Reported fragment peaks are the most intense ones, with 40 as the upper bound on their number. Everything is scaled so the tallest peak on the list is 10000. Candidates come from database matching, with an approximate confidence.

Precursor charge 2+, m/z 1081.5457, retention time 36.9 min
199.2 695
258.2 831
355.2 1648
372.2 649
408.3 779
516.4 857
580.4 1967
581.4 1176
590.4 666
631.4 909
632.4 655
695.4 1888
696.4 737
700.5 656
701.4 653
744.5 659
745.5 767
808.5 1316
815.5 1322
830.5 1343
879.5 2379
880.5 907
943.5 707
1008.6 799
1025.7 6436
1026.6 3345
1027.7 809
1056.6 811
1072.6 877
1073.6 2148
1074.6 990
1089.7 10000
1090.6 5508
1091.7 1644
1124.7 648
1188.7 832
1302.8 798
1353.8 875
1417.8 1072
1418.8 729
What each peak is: a2 (199.2); b3 (355.2); y3 (408.3); y5 or b5-H2O (580.4); y6 (695.4); y6 M+1 (696.4); y13-H2O^2 (700.5); b6 (745.5); y7 (808.5); y8 (879.5); y8 M+1 (880.5); b9-NH3 (1056.6); b9 (1073.6); b9 M+1 (1074.6); y10 (1089.7); y10 M+1 (1090.6); y11 (1188.7); y12 (1302.8); y13 (1417.8); y13 M+1 (1418.8)
First choice: ILQENFDNVPIALDTANM[Oxidation]K (0.50); LLQENFDNVPIALDTANM[Oxidation]K (0.50)

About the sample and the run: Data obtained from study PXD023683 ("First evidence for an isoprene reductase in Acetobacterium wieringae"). Digestion of the proteins employed trypsin. Acquired on Orbitrap Fusion Lumos with HCD. Low-resolution MS/MS; allow 0.5 m/z on fragment masses.